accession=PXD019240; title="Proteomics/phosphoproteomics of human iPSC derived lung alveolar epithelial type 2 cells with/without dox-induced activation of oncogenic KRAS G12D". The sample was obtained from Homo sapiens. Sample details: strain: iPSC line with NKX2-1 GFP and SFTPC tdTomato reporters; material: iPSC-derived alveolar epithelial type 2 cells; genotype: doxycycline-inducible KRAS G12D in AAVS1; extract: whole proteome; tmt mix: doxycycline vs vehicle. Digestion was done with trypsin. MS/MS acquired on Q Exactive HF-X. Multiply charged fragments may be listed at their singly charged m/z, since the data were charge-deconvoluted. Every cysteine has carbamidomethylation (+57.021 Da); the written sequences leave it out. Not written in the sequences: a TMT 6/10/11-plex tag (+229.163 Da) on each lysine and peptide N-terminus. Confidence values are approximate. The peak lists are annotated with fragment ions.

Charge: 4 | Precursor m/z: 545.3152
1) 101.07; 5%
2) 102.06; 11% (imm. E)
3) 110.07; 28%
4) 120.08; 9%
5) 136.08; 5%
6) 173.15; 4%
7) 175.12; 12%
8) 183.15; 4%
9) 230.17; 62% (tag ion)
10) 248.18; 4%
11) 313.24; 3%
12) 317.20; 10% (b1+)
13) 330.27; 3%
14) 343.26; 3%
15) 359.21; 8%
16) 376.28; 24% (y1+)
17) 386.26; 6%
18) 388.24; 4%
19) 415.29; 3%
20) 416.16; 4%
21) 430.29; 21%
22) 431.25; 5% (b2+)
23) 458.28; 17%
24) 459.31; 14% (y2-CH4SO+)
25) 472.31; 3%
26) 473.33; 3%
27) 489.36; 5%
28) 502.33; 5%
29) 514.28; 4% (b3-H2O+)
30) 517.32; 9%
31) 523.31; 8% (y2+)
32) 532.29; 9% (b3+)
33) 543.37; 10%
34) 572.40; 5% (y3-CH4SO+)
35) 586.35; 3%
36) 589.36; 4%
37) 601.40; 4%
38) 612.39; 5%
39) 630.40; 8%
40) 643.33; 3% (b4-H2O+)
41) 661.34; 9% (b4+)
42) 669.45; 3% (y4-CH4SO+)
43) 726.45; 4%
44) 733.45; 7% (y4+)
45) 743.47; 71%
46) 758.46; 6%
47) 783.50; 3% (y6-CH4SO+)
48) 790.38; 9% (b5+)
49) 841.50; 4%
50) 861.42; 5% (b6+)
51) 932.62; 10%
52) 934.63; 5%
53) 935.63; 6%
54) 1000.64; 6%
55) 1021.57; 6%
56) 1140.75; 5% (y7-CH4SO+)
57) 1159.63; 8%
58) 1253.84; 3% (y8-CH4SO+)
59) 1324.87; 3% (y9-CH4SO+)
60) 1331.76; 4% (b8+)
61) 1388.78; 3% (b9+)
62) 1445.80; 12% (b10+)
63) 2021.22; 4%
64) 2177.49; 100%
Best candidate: SNTEEALKGGPLM[+15.9949]K
Probability correct: 99%
Modifications: oxidation on M13 | Chemical formula: C86[13C]12H167N20[15N]3O29S | Calculated mass: 2177.2334 Da | Error: -0.8 ppm | Bonds covered: 11 of 13 | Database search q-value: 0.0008 | Species: Homo sapiens | Stretches of unproven order: L7-K8, P11-L12